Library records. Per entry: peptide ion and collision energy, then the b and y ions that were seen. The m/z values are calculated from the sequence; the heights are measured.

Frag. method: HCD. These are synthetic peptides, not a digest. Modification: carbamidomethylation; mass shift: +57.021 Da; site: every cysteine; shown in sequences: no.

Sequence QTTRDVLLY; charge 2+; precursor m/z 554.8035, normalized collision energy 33
182.0812 44 y1
230.1135 2 b2
295.1652 33 y2
301.6483 5 b5^2
351.1825 9 b6^2
407.7245 3 b7^2
464.2665 1 b8^2
487.2623 2 b4
602.2892 11 b5
701.3577 40 b6
778.4457 2 y6
814.4418 100 b7
879.4935 8 y7
927.5258 24 b8
980.5411 3 y8

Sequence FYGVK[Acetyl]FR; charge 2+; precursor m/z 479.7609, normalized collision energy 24
175.1190 2 y1
311.1390 16 b2
322.1874 3 y2
324.6950 2 y5^2
368.1605 7 b3
406.2267 12 y6^2
467.2289 1 b4
492.2929 16 y3
591.3613 6 y4
648.3828 100 y5
811.4461 15 y6

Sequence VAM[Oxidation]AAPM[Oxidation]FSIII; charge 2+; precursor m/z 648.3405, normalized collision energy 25
132.1019 19 y1
171.1128 5 b2
245.1860 100 y2
318.1482 16 b3
389.1853 12 b4
460.2224 55 b5
704.3106 24 b7
836.4586 31 y7
851.3790 27 b8
938.4110 39 b9
1051.4951 72 b10
1164.5792 10 b11

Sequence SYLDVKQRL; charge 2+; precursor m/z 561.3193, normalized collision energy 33
251.1026 63 b2
272.6819 2 y4^2
288.2030 5 y2
322.2161 18 y5^2
364.1867 7 b3
379.7296 21 y6^2
416.2616 20 y3
436.2716 40 y7^2
479.2137 14 b4
495.7720 4 b8^2
517.8033 12 y8^2
544.3566 44 y4
578.2820 2 b5
643.4250 50 y5
758.4519 100 y6
871.5359 74 y7
1034.5994 2 y8

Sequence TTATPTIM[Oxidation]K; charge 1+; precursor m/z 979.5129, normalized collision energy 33
203.1026 7 b2
274.1397 7 b3
294.1482 37 y2
375.1874 24 b4
407.2323 26 y3
508.2799 5 y4
573.2878 10 b6
605.3327 100 y5
686.3719 9 b7
706.3804 9 y6
777.4175 6 y7

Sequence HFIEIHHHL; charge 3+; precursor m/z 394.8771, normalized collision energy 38
132.1019 13 y1
269.1608 58 y2
272.1429 10 y4^2
285.1346 100 b2
389.2057 3 b6^2
393.2063 1 y6^2
398.2187 37 b3
406.2197 25 y3
526.2646 1 b8^2
527.2612 47 b4
543.2786 7 y4
640.3453 19 b5
656.3627 2 y5
777.4042 7 b6
785.4053 3 y6

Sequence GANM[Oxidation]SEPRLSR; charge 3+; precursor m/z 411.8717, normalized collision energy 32
129.0659 14 b2
175.1190 8 y1
243.1088 4 b3
262.1510 2 y2
314.6981 100 y5^2
375.2350 4 y3
379.2194 9 y6^2
422.7354 37 y7^2
496.2531 19 y8^2
553.2746 24 y9^2

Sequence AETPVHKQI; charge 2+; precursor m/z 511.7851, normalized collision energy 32
132.1019 2 y1
201.0870 100 b2
260.1605 8 y2
302.1347 23 b3
312.6950 5 y5^2
361.2214 36 y6^2
388.2554 17 y3
411.7452 39 y7^2
446.2378 7 b8^2
525.3143 35 y4
624.3828 12 y5
635.3148 4 b6
721.4355 77 y6
763.4097 7 b7
822.4832 32 y7